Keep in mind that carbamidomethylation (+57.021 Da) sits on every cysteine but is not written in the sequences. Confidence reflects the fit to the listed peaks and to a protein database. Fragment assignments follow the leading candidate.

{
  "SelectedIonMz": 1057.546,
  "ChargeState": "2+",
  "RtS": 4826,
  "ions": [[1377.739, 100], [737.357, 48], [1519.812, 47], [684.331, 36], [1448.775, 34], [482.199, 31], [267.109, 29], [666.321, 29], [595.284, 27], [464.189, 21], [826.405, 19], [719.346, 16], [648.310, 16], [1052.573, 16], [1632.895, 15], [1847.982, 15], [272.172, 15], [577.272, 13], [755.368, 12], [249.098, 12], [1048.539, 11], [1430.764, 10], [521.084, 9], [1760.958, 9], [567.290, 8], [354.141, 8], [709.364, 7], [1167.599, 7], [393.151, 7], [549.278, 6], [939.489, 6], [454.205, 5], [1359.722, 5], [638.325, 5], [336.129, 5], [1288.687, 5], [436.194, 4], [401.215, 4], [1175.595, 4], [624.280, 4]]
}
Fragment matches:
ion	m/z
y2	272.172
y3	401.215
y6	684.331
y7	755.368
y8	826.405
y9	939.489
y10	1052.573
y11	1167.599
y13	1377.739
y14	1448.775
y15	1519.812
y16	1632.895
y18	1760.958
y19	1847.982
b2	267.109
b3	354.141
b5	482.199
b6	595.284
b7	666.321
b8	737.357
b12	1175.595
b13	1288.687
b14	1359.722
b15	1430.764
b2-H2O	249.098
b3-H2O	336.129
b4-H2O	393.151
b5-H2O	464.189
b6-H2O	577.272
b7-H2O	648.310
b8-H2O	719.346
a5	454.205
a6	567.290
a7	638.325
a8	709.364
p-H2O²⁺	1048.539
Peptide call: EHSGAIAAPIDLIAAPGEEPR
Conf.: 99%
Mods: none | Elemental formula: C92H148N26O31 | Observed mass: 2113.077 Da | Order not fixed by the main ion series: E1-H2, G4-A5, P9-I10, P16-E18, P20-R21

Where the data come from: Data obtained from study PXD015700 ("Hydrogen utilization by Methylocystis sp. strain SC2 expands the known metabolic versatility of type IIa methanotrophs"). The sample material stems from Methylocystis hydrogenophila. Conditions of this sample: strain: SC2; material: cells. Enzyme used for proteolysis: trypsin. These spectra were measured on Q Exactive.